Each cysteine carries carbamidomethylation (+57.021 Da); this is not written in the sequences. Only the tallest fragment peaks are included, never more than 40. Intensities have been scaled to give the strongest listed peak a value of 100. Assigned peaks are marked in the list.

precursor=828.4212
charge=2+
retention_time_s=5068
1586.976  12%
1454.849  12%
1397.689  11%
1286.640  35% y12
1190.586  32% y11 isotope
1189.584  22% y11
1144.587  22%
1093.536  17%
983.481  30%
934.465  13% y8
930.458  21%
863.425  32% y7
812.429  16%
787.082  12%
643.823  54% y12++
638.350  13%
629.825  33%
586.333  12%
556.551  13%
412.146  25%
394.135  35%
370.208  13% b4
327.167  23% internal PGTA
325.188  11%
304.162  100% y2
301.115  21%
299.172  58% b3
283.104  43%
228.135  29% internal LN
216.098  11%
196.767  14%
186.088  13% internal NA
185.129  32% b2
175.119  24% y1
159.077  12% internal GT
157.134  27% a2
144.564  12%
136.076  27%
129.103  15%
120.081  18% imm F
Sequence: ALNAPPGTAPISFN[+0.9840]ER
Match probability: 99%
Mods: deamidation on N14; Elemental formula: C73H114N20O24; Mass error: -2.2 ppm; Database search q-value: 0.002; Measured neutral mass: 1654.828 Da; Stretches of unproven order: A1-L2, P6-T8, P10-N14

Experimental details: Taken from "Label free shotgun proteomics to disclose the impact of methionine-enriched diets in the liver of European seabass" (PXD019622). The sample analysed here came from Dicentrarchus labrax. Recorded for this sample: material: liver; time: 85 days of feeding. Digested with trypsin. Instrument for these spectra: Q Exactive.